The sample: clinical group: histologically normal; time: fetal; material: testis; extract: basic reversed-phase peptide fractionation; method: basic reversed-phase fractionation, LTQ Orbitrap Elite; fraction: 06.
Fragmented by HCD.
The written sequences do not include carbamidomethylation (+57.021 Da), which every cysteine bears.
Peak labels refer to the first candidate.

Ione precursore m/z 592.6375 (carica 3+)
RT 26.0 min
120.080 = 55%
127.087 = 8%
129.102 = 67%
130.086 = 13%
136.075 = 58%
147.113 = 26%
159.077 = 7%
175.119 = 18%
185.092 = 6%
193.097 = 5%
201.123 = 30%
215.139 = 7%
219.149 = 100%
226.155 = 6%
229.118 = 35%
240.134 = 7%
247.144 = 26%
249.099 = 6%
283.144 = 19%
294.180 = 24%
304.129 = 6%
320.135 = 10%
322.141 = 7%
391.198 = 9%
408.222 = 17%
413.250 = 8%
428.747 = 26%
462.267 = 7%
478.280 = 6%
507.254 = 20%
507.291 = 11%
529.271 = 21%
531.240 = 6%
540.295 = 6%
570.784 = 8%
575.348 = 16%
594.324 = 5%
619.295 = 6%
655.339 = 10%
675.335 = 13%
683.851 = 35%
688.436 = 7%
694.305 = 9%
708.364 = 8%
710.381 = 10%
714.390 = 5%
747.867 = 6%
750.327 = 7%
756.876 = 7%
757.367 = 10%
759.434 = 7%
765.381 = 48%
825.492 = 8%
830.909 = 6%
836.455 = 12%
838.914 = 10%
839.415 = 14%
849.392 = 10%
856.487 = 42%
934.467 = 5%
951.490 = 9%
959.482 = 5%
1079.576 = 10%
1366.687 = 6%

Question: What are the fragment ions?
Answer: y1 = 147.11 | y2 = 294.18 | y3 = 408.22 | y4 = 507.29 | y5 = 594.32 | y6 = 708.36 | y7 = 836.46 | y8 = 951.49 | y9 = 1079.58 | y9 2+ = 540.30 | y11 2+ = 655.34 | y12 = 1366.69 | y12 2+ = 683.85 | y13 2+ = 765.38 | y14 2+ = 838.91 | b2 = 247.14 | y1-H2O = 129.10 | y1-NH3 = 130.09 | y3-NH3 = 391.20 | y8-NH3 = 934.47 | y12-NH3 2+ = 675.34 | y13-NH3 2+ = 756.88 | a2 = 219.15 | internal GT = 159.08 | internal YGT-H2O = 304.13 | internal YGT = 322.14 | imm F = 120.08 | imm Y = 136.08 | y14 2+ M+1 = 839.42

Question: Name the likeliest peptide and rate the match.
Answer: VFYGTEKDKNSVNFK
Conf.: 99%

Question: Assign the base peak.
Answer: The ion a2 accounts for m/z 219.149: the first 2 residues (VF), charge 1+, minus CO.